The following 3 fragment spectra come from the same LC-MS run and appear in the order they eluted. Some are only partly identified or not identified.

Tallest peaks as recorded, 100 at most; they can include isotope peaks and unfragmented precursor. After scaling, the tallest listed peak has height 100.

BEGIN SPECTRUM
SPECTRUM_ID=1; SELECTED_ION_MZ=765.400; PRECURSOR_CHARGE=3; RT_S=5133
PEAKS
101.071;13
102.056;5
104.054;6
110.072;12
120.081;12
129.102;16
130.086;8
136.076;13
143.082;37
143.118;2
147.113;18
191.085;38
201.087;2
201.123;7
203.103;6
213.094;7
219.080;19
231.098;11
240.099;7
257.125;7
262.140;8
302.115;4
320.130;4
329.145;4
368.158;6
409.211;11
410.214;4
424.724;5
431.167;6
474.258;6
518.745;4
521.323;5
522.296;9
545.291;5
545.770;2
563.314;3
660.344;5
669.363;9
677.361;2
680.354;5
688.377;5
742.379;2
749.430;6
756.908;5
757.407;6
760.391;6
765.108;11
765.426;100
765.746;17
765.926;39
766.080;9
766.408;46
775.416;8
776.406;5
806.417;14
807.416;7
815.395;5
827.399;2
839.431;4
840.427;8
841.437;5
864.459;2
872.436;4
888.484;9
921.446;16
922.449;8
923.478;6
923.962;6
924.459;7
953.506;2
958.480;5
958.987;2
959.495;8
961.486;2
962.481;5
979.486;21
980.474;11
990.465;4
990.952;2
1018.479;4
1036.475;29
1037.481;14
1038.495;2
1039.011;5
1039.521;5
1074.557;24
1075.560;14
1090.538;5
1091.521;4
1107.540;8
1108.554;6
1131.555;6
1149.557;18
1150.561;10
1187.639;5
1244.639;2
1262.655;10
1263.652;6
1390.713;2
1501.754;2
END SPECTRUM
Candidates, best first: {"GRVFEVSLADLQN[+0.9840]DEVAFRK": 0.98}
Elemental formula: C101H160N28O33; Calculated mass: 2293.1703 Da; Bond coverage: 10 of 19
Fragment ions: 147.113 (y(1) +K), 521.323 (y(4) +AFR), 749.430 (y(6) +EV), 864.459 (y(7) +D), 979.486 (y(8) +N[+0.9840]), 1107.540 (y(9) +Q), 760.391 (y(13)^2), 688.377 (b(6)), 775.416 (b(7) +S), 888.484 (b(8) +L), 1074.557 (b(10) +AD), 1187.639 (b(11) +L), 129.102 (y(1)-18), 130.086 (y(1)-17), 961.486 (y(8)-18), 1501.754 (y(13)-18), 757.407 (b(7)-18), 101.071 (imm Q), 102.056 (imm E), 120.081 (imm F), 1075.560 (b(10) 13C)

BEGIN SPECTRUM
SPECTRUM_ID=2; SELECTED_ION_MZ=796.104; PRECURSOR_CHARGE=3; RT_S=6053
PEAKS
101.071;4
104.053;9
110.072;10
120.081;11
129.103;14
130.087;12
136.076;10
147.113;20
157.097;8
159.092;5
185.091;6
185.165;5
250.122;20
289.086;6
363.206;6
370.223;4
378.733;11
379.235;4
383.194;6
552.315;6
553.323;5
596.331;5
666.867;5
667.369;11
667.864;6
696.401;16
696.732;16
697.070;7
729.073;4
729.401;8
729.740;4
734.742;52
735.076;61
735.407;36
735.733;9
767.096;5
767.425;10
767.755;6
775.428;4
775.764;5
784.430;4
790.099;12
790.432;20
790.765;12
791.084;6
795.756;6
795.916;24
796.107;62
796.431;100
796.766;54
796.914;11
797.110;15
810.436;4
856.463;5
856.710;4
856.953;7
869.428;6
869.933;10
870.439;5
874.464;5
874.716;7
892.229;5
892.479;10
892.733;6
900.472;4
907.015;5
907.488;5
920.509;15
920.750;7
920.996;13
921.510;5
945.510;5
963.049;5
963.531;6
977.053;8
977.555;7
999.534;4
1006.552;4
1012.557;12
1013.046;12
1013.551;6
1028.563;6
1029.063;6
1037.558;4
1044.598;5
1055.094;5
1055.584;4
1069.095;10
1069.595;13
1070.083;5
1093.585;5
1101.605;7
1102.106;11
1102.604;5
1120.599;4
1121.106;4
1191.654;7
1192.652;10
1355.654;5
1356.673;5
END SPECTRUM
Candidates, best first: {"SPN[+0.9840]GTIRNILGGTVFREPIICK": 0.75, "SPNGTIRN[+0.9840]ILGGTVFREPIICK": 0.10}
These differ only in where the modification sits.
Protein's organism: Mus musculus
Fragment ions for the first candidate: 147.113 (y(1) +K), 250.122 (y(2) +C), 363.206 (y(3) +I), 696.401 (y(19)^3), 1101.605 (y(20)^2 +N[+0.9840]), 734.742 (y(20)^3), 767.096 (y(21)^3 +P), 185.091 (b(2) +SP), 907.488 (b(17)^2), 1012.557 (b(19)^2 +PI), 1069.095 (b(20)^2 +I), 1120.599 (b(21)^2 +C), 129.103 (y(1)-18), 130.087 (y(1)-17), 157.097 (a(2)), 790.099 (precursor-18^3), 790.432 (precursor-17^3), 796.107 (precursor^3), 120.081 (imm F), 696.732 (y(19)^3 13C), 697.070 (y(19)^3 13C2), 735.076 (y(20)^3 13C), 735.407 (y(20)^3 13C2), 767.425 (y(21)^3 13C), 767.755 (y(21)^3 13C2), 790.765 (precursor-17^3 13C), 1069.595 (b(20)^2 13C), 1102.106 (y(20)^2 13C), 1102.604 (y(20)^2 13C2), 1121.106 (b(21)^2 13C)

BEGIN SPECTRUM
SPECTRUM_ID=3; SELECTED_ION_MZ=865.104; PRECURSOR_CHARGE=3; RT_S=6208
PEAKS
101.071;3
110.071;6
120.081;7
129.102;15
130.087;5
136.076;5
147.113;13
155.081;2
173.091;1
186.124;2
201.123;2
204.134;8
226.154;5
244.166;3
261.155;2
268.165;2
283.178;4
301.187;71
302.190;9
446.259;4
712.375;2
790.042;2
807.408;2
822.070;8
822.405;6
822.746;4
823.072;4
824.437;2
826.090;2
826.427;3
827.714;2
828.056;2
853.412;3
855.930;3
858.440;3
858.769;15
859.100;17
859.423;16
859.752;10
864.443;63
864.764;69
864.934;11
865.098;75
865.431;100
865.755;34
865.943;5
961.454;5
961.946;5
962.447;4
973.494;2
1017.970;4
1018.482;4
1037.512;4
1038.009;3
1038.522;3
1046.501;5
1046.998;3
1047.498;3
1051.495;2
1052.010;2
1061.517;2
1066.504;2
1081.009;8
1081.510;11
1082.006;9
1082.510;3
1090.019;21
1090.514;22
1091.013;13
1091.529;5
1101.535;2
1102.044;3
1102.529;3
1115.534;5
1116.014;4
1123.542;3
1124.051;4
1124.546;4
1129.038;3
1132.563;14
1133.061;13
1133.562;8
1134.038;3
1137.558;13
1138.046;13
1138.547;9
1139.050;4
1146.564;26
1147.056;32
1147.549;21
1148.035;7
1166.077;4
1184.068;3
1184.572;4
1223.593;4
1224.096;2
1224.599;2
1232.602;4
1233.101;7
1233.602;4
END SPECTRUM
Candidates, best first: {"KPGLEEAVESACAMRDSFLGSIPGK with an M+1 precursor": 0.99}
Elemental formula: C111H182N30O37S2; Calculated mass: 2591.2724 Da; Bond coverage: 11 of 24; Protein's organism: Mus musculus
Fragment ions: 147.113 (y(1) +K), 204.134 (y(2) +G), 301.187 (y(3) +P), 1184.068 (y(23)^2), 1232.602 (y(24)^2 +P), 822.070 (y(24)^3), 226.154 (b(2) +KP), 283.178 (b(3) +G), 824.437 (b(8)), 961.454 (b(18)^2), 1017.970 (b(19)^2 +L), 1046.501 (b(20)^2 +G), 1090.019 (b(21)^2 +S), 1146.564 (b(22)^2 +I), 1223.593 (b(24)^2 +PG), 129.102 (y(1)-18), 130.087 (y(1)-17), 186.124 (y(2)-18), 1037.512 (b(20)-18^2), 1081.009 (b(21)-18^2), 1137.558 (b(22)-18^2), 1138.046 (b(22)-17^2), 858.769 (precursor-18^3), 864.764 (precursor^3), 155.081 (int. PG), 201.123 (int. SI), 268.165 (int. PGL), 120.081 (imm F), 302.190 (y(3) 13C), 822.405 (y(24)^3 13C), 822.746 (y(24)^3 13C2), 859.100 (precursor-18^3 13C), 865.098 (precursor^3 13C), 865.431 (precursor^3 13C2), 1038.009 (b(20)-18^2 13C), 1046.998 (b(20)^2 13C), 1047.498 (b(20)^2 13C2), 1081.510 (b(21)-18^2 13C), 1082.006 (b(21)-18^2 13C2), 1082.510 (b(21)-18^2 13C3), 1090.514 (b(21)^2 13C), 1091.013 (b(21)^2 13C2), 1138.547 (b(22)-17^2 13C), 1139.050 (b(22)-17^2 13C2), 1147.056 (b(22)^2 13C), 1147.549 (b(22)^2 13C2), 1184.572 (y(23)^2 13C), 1224.096 (b(24)^2 13C), 1224.599 (b(24)^2 13C2), 1233.101 (y(24)^2 13C), 1233.602 (y(24)^2 13C2)

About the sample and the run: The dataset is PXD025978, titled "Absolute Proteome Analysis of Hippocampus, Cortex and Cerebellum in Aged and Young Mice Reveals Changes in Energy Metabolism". Sample from Mus musculus. Brain regions lysed in SDS; MED FASP digestion with LysC then trypsin without cysteine alkylation; LC-MS/MS on Q Exactive HF; MaxQuant analysis with total protein approach quantification. Experimental condition: strain: C57BL/10J; extract: SDS lysate, MED FASP LysC and trypsin digest. The proteins had been digested by trypsin. These are HCD spectra acquired on Q Exactive HF.